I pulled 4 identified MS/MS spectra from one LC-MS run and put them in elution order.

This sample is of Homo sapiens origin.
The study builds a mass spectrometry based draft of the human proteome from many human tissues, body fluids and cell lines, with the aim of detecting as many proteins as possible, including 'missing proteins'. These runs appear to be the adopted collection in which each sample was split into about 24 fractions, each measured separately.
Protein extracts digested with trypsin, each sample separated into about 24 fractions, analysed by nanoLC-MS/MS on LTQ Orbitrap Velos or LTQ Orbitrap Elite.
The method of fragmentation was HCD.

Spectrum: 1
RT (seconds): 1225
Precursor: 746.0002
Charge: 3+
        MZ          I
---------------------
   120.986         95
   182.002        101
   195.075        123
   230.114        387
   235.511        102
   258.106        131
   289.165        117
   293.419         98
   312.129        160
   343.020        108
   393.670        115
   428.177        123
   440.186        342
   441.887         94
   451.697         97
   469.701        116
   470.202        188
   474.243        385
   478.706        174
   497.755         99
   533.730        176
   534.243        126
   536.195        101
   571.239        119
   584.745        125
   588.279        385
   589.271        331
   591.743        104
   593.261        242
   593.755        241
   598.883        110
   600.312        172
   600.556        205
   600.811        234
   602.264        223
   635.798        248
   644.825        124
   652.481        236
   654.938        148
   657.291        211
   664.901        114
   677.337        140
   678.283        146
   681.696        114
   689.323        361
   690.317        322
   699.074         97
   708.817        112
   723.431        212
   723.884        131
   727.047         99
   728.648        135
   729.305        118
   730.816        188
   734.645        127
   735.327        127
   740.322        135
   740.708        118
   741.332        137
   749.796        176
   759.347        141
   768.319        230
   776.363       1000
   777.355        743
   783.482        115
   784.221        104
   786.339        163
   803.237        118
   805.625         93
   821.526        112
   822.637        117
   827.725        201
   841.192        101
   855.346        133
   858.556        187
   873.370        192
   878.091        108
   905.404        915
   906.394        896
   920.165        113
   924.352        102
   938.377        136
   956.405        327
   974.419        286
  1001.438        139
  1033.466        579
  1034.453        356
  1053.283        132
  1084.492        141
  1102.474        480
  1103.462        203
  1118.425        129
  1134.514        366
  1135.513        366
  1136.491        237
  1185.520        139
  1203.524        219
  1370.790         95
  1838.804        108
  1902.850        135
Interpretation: SSHQTGSTSTQTQESTNGQNR (almost certain)
Formula: C84H138N32O40 | Explained intensity: 46% | Protein's organism: Homo sapiens | Measured neutral mass: 2234.979 Da
Fragment ions: 230.114 -> int QT, 258.106 -> int QE, 289.165 -> y2, 312.129 -> b3, 393.670 -> b8²⁺, 428.177 -> b9-H2O²⁺, 440.186 -> b4, 474.243 -> y4, 478.706 -> b10-H2O²⁺, 588.279 -> y5, 593.261 -> b12-H2O²⁺, 593.755 -> b12-NH3²⁺, 602.264 -> b12²⁺, 657.291 -> b13-H2O²⁺, 689.323 -> y6, 730.816 -> b14²⁺, 740.322 -> precursor-NH3³⁺, 759.347 -> y7-NH3, 768.319 -> b8-H2O, 776.363 -> y7, 786.339 -> b8, 855.346 -> b9-H2O, 873.370 -> b9, 905.404 -> y8, 956.405 -> b10-H2O, 974.419 -> b10, 1033.466 -> y9, 1102.474 -> b11, 1134.514 -> y10, 1135.513 -> y10 M+1, 1185.520 -> b12-H2O, 1203.524 -> b12

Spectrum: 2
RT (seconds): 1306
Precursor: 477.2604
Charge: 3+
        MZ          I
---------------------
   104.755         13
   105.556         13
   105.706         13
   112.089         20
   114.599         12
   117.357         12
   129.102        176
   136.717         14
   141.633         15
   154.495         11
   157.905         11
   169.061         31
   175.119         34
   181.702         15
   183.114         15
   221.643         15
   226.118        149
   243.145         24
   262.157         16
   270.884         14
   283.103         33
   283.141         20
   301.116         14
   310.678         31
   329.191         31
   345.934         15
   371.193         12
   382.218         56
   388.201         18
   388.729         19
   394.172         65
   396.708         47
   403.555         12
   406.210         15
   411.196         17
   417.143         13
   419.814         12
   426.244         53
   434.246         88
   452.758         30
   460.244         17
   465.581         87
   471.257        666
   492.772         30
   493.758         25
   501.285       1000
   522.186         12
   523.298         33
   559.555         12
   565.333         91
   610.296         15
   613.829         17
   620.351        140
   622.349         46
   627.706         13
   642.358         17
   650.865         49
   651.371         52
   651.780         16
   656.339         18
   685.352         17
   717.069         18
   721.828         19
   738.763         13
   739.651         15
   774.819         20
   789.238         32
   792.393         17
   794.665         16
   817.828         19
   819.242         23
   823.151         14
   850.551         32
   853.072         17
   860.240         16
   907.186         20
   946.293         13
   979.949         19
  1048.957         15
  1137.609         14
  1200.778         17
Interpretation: EGNKPQRPPPPGR (almost certain)
Formula: C61H100N22O18 | Explained intensity: 71% | Protein's organism: Homo sapiens | Measured neutral mass: 1428.759 Da
Fragment ions: 169.061 -> b2-H2O, 175.119 -> y1, 226.118 -> int PQ, 243.145 -> int NK, 262.157 -> y5²⁺, 283.103 -> b3-H2O, 301.116 -> b3, 310.678 -> y6²⁺, 329.191 -> y3, 382.218 -> int PQR, 388.729 -> y7²⁺, 396.708 -> b7-H2O²⁺, 411.196 -> b4-H2O, 426.244 -> y4, 434.246 -> y12³⁺, 452.758 -> y8²⁺, 471.257 -> precursor-H2O³⁺, 492.772 -> y9-NH3²⁺, 493.758 -> b9-H2O²⁺, 501.285 -> y9²⁺, 523.298 -> y5, 565.333 -> y10²⁺, 620.351 -> y6, 622.349 -> y11²⁺, 642.358 -> y12-NH3²⁺, 650.865 -> y12²⁺, 651.371 -> y12²⁺ M+1

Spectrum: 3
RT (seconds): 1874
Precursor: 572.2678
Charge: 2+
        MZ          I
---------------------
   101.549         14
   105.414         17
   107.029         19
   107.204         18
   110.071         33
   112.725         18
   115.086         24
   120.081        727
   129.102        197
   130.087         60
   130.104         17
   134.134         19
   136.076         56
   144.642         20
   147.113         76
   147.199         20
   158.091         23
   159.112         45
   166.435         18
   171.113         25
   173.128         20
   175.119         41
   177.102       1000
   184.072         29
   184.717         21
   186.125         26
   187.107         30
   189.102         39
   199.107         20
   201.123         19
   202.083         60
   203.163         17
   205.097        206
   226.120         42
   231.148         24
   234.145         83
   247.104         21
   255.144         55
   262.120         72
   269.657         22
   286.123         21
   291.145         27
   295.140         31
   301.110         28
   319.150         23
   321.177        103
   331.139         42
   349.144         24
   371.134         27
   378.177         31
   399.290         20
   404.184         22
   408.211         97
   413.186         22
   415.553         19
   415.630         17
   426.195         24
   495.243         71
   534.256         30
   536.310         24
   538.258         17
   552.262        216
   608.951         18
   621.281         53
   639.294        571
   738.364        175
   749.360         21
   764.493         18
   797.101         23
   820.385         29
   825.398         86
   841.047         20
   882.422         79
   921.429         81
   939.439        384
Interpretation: GFGGSVSGSSSSK (almost certain)
Formula: C46H74N14O20 | Explained intensity: 79% | Protein's organism: Homo sapiens | Measured neutral mass: 1142.521 Da
Fragment ions: 120.081 -> imm F, 129.102 -> y1-H2O, 130.087 -> y1-NH3, 130.104 -> y1-H2O M+1, 147.113 -> y1, 159.112 -> int SV-CO, 177.102 -> a2, 184.072 -> int GGS-H2O, 187.107 -> int SV, 202.083 -> int GGS, 205.097 -> b2, 234.145 -> y2, 262.120 -> b3, 321.177 -> y3, 408.211 -> y4, 495.243 -> y5, 534.256 -> y6-H2O, 552.262 -> y6, 621.281 -> y7-H2O, 639.294 -> y7, 738.364 -> y8, 825.398 -> y9, 882.422 -> y10, 921.429 -> y11-H2O, 939.439 -> y11

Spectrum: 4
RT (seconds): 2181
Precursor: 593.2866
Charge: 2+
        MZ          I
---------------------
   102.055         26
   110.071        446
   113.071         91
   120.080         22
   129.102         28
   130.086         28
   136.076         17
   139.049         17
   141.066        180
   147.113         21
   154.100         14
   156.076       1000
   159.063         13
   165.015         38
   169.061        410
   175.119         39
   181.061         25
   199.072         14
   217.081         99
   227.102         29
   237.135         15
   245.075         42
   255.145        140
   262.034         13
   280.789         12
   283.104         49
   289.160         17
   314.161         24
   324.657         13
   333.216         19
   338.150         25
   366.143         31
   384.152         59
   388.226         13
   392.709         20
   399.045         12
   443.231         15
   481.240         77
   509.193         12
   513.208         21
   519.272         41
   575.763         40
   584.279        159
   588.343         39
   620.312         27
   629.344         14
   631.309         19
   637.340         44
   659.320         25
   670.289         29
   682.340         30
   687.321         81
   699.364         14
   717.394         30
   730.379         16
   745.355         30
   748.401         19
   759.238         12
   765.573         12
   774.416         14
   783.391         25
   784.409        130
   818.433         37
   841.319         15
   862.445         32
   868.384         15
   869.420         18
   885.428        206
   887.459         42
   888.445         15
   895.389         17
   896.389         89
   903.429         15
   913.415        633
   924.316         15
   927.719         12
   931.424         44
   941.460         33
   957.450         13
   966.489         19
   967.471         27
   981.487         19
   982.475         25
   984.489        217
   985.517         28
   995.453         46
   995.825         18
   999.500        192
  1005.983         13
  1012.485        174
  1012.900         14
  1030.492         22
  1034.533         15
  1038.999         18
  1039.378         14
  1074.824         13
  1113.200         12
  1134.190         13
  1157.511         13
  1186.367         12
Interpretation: [Acetyl]-SGNTFRPEVH (almost certain)
Formula: C51H76N16O17 | Explained intensity: 62% | Measured neutral mass: 1184.559 Da
Fragment ions: 102.055 -> a1, 110.071 -> imm H, 120.080 -> imm F, 156.076 -> y1, 169.061 -> b2-H2O, 227.102 -> int PE, 237.135 -> y2-H2O, 255.145 -> y2, 283.104 -> b3-H2O, 384.152 -> b4-H2O, 392.709 -> y6²⁺, 443.231 -> y7²⁺, 481.240 -> y4, 584.279 -> precursor-H2O²⁺, 620.312 -> y5-NH3, 637.340 -> y5, 687.321 -> b6-H2O, 784.409 -> y6, 903.429 -> a8, 913.415 -> b8-H2O, 931.424 -> b8, 981.487 -> y8-H2O, 982.475 -> y8-NH3, 999.500 -> y8, 1012.485 -> b9-H2O, 1030.492 -> b9